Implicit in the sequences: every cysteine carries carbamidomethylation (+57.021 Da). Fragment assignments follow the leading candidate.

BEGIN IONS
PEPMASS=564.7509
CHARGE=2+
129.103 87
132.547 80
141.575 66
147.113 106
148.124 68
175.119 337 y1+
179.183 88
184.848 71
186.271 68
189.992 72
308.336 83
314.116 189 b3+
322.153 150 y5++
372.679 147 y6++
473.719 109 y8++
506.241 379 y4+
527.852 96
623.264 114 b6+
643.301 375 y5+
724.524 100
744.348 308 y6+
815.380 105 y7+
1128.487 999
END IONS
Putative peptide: (pyro)-QAMATHMAER
How sure: 0.99
Mods: cyclisation to pyroglutamate on the N-terminus
Chemical formula: C45H73N15O15S2
Intensity explained: 53%
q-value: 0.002
Neutral mass: 1127.487 Da

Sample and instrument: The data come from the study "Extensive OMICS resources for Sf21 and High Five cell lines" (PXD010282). Species listed for the study: Spodoptera frugiperda and Trichoplusia ni. Sample conditions: strain: High Five; material: cells; extract: tryptic peptides, high pH reversed-phase prefractionated; method: MaxQuant Andromeda peak list, HCD FTMS. Protein digestion was performed with trypsin. Processing: isotope clusters collapsed and converted to charge 1; other peaks left as measured.